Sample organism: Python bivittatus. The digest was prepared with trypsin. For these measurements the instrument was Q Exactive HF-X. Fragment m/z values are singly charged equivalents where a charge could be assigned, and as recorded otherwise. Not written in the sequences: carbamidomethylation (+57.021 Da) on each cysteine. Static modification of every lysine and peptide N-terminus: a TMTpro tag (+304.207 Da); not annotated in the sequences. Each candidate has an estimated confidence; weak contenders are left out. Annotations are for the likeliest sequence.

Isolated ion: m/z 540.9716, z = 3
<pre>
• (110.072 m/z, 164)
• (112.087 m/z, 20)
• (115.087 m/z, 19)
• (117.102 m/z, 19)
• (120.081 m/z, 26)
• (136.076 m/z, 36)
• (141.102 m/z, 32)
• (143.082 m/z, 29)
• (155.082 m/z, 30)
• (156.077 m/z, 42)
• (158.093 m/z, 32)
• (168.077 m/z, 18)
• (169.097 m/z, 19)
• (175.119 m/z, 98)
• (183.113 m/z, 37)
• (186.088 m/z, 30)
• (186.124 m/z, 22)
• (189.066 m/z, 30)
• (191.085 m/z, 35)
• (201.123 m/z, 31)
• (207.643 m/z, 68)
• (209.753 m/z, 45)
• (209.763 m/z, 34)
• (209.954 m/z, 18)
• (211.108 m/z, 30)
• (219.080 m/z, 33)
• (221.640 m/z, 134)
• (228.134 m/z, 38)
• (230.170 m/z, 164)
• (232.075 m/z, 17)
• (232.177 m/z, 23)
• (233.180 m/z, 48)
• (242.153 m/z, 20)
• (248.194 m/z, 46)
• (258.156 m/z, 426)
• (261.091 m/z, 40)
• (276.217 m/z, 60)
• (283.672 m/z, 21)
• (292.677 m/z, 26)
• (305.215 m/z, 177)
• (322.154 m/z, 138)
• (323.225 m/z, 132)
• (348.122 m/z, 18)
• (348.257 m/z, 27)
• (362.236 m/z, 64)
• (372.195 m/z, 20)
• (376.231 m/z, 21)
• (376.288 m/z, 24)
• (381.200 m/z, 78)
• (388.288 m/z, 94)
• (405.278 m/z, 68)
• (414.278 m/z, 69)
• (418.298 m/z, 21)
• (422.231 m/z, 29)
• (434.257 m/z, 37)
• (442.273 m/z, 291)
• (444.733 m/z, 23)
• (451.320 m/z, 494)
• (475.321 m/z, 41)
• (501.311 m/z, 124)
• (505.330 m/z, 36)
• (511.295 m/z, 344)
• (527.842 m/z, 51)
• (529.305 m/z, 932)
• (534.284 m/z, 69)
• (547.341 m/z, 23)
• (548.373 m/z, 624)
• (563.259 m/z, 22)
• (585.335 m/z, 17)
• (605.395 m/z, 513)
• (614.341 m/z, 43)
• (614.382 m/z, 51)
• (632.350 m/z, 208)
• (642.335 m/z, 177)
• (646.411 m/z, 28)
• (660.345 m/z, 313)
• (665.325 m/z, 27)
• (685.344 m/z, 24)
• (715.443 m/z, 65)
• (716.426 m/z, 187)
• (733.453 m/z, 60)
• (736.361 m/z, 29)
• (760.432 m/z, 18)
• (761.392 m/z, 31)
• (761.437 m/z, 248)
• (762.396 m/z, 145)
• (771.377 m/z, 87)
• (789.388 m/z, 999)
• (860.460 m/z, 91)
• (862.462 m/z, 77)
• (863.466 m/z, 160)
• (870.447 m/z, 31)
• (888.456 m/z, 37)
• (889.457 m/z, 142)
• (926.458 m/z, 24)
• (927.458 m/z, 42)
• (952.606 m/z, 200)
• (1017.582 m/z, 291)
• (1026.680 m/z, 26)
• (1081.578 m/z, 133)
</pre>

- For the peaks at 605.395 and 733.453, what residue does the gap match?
  That is a gap of 128.058, so it matches glutamine (Q) (residue mass 128.059).

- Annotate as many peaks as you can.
  451.320: y1
548.373: y2
605.395: y3
733.453: y4
442.273: b1
221.640: b1(2+)
529.305: b2
660.345: b3
789.388: b4
888.456: b5
444.733: b5(2+)
715.443: y4-18
716.426: y4-17
511.295: b2-18
642.335: b3-18
771.377: b4-18
870.447: b5-18
414.278: a1
501.311: a2
632.350: a3
761.392: a4
860.460: a5
155.082: GP internal
158.093: QG-28 internal
186.088: QG internal
191.085: SM-28 internal
219.080: SM internal
228.134: VQ internal
261.091: ME internal
348.122: SME internal
110.072: imm(H)
305.215: tag ion

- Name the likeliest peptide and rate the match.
  HSMEVQGPK - 0.99

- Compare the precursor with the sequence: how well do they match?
  Against the calculated m/z of 540.9723, the error is -1.3 ppm.

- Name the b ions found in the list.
  b1, b2, b3, b4 and b5.

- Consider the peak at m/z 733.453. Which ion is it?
  For m/z 733.453, the assignment is y4: the last 4 residues (QGPK), charge 1+.